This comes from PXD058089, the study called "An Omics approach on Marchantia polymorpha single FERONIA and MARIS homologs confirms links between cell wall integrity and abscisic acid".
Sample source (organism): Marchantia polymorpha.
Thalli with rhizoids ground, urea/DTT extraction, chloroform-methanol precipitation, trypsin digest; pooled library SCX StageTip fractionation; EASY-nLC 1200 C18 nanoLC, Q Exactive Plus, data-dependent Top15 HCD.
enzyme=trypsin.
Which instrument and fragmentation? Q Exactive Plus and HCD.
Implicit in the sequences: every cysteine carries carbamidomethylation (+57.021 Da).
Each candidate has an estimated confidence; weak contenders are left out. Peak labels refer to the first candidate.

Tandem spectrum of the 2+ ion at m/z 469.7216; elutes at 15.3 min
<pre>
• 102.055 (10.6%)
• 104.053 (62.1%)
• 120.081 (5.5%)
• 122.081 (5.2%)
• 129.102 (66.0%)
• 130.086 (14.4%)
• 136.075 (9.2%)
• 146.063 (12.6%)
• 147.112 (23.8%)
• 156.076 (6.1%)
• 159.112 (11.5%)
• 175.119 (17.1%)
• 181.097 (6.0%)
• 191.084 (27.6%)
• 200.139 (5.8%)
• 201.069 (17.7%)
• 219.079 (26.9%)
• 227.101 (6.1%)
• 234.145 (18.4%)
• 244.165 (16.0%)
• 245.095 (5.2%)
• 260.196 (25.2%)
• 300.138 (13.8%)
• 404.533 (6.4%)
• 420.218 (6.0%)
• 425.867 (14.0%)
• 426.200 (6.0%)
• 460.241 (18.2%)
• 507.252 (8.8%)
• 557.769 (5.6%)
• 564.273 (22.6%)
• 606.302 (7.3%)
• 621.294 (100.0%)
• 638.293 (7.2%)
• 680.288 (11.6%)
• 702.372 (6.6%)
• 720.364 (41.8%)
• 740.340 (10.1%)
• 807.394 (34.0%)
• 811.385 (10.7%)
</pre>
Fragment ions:
m/z 175.119: y1 +R
m/z 420.218: y4 +ASS
m/z 507.252: y5 +S
m/z 564.273: y6 +G
m/z 621.294: y7 +G
m/z 720.364: y8 +V
m/z 807.394: y9 +S
m/z 219.079: b2 +MS
m/z 201.069: b2-H2O
m/z 300.138: b3-H2O
m/z 191.084: a2
m/z 104.053: Imm-M
ID: MSVGGSASSR (secure, 99%)
Molecular formula: C35H63N13O15S
Monoisotopic mass: 937.4287 Da
Precursor error: -0.1 ppm
Explained intensity: 52%
Bond coverage: 7 of 9
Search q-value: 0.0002
Species: Marchantia polymorpha
Residues whose order the peaks leave open: A7-S9